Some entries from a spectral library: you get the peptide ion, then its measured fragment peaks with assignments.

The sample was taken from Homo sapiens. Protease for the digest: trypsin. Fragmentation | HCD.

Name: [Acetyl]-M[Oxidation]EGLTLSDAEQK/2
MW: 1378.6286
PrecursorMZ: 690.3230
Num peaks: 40
98.061 26
101.072 58 Q immonium
102.056 29 E immonium
110.072 55
120.081 70
129.103 98 y1-H2O
130.065 33
130.087 56 y1-NH3
136.076 43
143.118 36
147.113 88 y1
155.118 28
159.113 49
171.113 28
173.129 51
175.120 53
185.166 23
187.108 43
190.054 96 b1
201.124 38
219.116 28
240.098 52
258.109 100
258.145 41 y2-NH3
275.172 23 y2
294.149 33
357.178 26
359.195 24
376.119 49 b3
523.220 27
636.305 27
673.355 36
677.312 38 y6
737.353 66
772.421 37
790.399 26 y7
836.422 52
891.446 41 y8
942.529 56
1006.535 89
Confidence: confident

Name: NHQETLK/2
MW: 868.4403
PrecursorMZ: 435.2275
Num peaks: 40
70.066 32
72.082 16
74.061 21 T immonium
84.045 16 E-H2O immonium
84.082 100 K-NH3 immonium
86.097 68 L/I immonium
87.056 10 a1
88.040 9
98.985 18
101.072 15 Q immonium
102.055 11 E immonium
110.072 41 H immonium
112.051 10
112.088 13
129.103 83 y1-H2O
130.087 57 y1-NH3
136.076 13
143.118 17
147.113 86 y1
173.129 21
175.120 29
187.145 13
200.140 15
201.124 25
217.083 39
235.083 29 b2-NH3
252.110 39 b2
262.152 18
269.047 12
322.856 15
340.869 9
341.686 26
371.243 38
378.207 31 y6^2
383.199 18
409.199 16
418.207 30
426.714 29 precursor-NH3^2
545.306 9
618.348 10 y5
Confidence: fairly confident